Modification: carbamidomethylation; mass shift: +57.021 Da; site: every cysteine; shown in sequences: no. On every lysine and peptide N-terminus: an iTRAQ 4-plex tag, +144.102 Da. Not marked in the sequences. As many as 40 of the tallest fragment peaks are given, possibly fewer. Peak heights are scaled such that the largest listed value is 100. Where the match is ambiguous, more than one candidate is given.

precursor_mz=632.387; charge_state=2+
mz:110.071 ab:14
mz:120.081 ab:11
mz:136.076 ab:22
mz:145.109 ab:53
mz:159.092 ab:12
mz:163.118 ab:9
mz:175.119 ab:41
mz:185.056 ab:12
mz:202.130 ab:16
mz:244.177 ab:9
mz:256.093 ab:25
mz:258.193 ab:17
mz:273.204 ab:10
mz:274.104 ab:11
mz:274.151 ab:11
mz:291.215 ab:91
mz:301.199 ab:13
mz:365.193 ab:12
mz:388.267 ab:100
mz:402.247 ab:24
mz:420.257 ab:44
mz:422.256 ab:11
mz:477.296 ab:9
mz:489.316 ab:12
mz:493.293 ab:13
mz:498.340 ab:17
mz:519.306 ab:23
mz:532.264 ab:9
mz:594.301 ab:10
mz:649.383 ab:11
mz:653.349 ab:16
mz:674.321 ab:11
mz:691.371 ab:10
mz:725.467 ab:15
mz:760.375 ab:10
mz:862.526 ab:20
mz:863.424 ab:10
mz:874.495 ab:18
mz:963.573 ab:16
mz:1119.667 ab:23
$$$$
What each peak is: 175.119 y(1)+ +R; 498.340 y(4)+ +PLL; 725.467 y(6)+ +NI; 862.526 y(7)+ +H; 963.573 y(8)+ +T; 202.130 b(1)+ +G; 301.199 b(2)+ +V; 402.247 b(3)+ +T; 653.349 b(5)+ +HN; 273.204 a(2)+; 365.193 int(HNI); 110.071 imm H; 145.109 cleaved tag
Suggested sequence: GVTHNIPLLR [99%]
Formula: C54[13C]3H98N17[15N]O14
Monoisotopic mass: 1262.7581 Da
Backbone bonds with an ion: 7 of 9
From protein: Propionyl-CoA carboxylase alpha chain, mitochondrial (Pcca, Q91ZA3)
Organism: Mus musculus
Neutral mass: 1262.759 Da

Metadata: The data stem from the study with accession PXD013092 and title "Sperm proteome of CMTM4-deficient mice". The sample was taken from Mus musculus. Sample details: material: sperm; itraq mix: Cmtm4 knockout and wild type. Protein cleavage by trypsin. Instrument for these spectra: Q Exactive.